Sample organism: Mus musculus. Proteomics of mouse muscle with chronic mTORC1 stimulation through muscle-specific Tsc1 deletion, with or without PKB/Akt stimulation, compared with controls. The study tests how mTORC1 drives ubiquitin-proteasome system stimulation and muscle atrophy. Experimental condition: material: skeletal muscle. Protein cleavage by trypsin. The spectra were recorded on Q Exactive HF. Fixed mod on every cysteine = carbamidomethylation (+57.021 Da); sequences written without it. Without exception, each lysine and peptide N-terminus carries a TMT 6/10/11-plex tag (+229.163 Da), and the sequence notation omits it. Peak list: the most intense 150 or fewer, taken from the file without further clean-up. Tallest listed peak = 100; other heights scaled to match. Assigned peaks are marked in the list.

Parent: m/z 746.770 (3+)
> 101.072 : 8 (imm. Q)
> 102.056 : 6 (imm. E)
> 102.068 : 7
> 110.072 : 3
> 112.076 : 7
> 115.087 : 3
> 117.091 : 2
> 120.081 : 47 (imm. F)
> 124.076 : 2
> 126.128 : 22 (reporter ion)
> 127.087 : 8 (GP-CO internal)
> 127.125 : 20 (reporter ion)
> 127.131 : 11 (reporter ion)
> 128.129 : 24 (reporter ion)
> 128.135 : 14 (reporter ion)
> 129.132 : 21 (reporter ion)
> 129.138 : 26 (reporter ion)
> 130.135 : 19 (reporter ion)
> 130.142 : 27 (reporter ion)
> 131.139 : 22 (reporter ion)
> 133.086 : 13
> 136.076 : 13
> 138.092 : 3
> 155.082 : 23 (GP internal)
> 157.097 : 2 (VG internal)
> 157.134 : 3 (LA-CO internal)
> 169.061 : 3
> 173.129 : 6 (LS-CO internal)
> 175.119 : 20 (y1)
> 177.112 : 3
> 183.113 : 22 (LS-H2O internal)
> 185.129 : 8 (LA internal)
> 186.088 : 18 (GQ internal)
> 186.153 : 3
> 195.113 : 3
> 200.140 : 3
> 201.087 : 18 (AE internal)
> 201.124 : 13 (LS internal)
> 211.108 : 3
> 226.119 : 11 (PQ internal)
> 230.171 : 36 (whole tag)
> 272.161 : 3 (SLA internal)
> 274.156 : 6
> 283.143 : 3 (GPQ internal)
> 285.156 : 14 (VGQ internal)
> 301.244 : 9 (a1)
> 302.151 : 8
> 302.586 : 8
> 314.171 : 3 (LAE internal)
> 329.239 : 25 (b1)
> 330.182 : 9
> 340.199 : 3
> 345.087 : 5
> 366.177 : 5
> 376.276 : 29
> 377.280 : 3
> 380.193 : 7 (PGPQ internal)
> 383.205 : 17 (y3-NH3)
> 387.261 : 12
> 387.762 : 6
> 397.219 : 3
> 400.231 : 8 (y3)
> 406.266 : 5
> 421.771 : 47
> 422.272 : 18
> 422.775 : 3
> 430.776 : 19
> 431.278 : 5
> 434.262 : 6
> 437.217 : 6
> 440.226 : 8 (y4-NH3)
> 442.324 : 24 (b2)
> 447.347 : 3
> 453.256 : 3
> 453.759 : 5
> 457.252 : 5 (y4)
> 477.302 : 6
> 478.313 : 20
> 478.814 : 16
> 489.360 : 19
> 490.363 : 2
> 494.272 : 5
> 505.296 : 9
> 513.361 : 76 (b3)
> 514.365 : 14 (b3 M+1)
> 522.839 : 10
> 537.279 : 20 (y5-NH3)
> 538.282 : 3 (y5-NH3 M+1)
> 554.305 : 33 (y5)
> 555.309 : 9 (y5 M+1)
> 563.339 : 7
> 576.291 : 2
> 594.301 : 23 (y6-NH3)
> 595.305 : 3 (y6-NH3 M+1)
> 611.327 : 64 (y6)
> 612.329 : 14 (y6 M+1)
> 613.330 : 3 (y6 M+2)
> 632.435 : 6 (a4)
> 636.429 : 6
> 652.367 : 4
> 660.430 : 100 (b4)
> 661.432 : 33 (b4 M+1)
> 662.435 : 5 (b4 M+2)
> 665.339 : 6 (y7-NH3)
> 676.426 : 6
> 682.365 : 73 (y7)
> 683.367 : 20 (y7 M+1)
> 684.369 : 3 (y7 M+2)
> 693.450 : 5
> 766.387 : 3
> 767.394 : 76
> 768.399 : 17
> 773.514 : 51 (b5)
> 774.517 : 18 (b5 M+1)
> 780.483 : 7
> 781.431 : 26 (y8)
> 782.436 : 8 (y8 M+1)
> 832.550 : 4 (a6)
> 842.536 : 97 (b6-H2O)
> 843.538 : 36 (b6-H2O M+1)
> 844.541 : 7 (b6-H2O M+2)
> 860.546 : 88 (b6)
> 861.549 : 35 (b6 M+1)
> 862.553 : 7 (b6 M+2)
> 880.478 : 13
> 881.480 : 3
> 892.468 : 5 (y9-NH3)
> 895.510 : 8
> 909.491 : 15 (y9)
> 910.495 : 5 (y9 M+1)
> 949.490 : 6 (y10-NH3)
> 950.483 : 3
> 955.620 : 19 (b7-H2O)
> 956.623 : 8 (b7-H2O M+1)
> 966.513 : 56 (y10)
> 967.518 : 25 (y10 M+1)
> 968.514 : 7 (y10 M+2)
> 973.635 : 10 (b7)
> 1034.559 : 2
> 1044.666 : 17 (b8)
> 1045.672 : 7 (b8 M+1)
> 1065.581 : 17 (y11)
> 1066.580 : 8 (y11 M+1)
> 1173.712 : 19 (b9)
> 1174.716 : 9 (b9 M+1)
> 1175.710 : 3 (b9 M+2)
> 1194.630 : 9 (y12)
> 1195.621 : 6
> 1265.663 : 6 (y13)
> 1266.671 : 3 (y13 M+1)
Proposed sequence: VLAFLSLAEVGQVAGPGPQR
Confidence: 99%
Modified residues: only the fixed ones | Calculated mass: 2237.2735 Da | Intensity explained: 76% | Cleavages seen: 18 of 19 | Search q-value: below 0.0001 | Source protein: Cullin-associated NEDD8-dissociated protein 2 (Cand2, Q6ZQ73) | Protein's organism: Mus musculus | Precursor neutral mass: 2237.288 Da | Residues the ladder does not order: P18-Q19
Apparently also in the isolation window: GFAFDIPGFYDSGFLK (3+, m/z 747.07): y1 376.276, b2 434.262, y2 489.360, b3 505.296, y3 636.429, b4 652.367, y4 693.450, b5 767.394, y5 780.483, b6 880.478, y6 895.510, b8 1034.559